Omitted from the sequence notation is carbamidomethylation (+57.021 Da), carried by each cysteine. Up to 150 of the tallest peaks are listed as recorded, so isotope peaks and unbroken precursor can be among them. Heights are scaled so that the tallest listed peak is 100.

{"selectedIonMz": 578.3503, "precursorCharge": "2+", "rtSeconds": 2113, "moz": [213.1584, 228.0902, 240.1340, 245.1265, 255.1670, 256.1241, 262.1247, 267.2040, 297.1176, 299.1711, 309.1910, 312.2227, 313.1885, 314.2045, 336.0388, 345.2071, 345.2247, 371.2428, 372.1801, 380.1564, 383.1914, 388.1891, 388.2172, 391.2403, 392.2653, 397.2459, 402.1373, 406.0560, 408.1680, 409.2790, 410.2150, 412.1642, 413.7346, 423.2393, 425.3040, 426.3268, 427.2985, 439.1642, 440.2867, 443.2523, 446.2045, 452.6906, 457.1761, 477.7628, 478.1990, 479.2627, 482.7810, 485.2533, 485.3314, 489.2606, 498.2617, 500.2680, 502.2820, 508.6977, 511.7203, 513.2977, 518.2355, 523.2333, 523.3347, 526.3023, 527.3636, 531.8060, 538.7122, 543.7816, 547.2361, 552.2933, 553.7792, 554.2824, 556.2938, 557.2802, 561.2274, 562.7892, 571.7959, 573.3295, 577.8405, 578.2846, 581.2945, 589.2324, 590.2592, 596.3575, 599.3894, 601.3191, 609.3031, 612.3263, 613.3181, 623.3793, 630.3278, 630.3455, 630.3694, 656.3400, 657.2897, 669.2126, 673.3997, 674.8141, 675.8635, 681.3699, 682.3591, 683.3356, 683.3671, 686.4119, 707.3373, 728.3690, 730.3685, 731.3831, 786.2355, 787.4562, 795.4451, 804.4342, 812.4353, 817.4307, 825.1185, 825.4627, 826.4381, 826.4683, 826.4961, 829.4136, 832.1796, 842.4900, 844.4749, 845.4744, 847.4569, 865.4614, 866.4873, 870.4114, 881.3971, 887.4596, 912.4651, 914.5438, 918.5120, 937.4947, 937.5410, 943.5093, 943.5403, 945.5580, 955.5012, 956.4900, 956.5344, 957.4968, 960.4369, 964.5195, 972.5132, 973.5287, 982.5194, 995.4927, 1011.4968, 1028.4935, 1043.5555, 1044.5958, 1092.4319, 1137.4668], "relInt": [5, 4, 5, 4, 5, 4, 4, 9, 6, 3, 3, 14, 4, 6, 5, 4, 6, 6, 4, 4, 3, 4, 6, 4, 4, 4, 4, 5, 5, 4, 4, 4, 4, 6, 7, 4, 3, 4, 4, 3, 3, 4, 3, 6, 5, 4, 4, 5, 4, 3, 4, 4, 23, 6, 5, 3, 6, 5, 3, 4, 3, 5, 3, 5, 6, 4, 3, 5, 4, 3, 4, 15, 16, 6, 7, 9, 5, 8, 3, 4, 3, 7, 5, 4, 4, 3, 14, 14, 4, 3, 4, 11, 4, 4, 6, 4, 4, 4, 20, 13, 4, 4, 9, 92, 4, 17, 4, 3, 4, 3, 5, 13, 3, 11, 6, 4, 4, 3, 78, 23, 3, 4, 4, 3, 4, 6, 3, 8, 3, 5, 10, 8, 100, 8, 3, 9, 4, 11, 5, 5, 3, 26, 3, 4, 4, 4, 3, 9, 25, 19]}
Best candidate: IVVITQPMVR
Certainty: 0.99
Not ruled out: -
Mods: none
Explained intensity: 33%
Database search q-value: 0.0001
Protein match: Carboxypeptidase Q (CCNA_02627, A0A0H3CB13)
Position in protein: 150-159
Taxon: Caulobacter vibrioides
Order not shown by the fragments: I1-V2, P7-R10
Peak assignments:
m/z 502.2820: y4
m/z 630.3455: y5
m/z 731.3831: y6
m/z 844.4749: y7
m/z 943.5403: y8
m/z 213.1584: b2
m/z 312.2227: b3
m/z 425.3040: b4
m/z 485.2533: y4-NH3
m/z 613.3181: y5-NH3
m/z 413.7346: y7-H2O(2+)
m/z 513.2977: y9-NH3(2+)
m/z 314.2045: int VIT
m/z 845.4744: y7+i

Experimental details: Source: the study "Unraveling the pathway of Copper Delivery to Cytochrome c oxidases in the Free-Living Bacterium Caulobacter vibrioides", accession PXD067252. The sample was prepared from Caulobacter vibrioides NA1000. Sample details: strain: NA1000; material: whole cells. Digestion was done with trypsin. Measured on timsTOF Pro.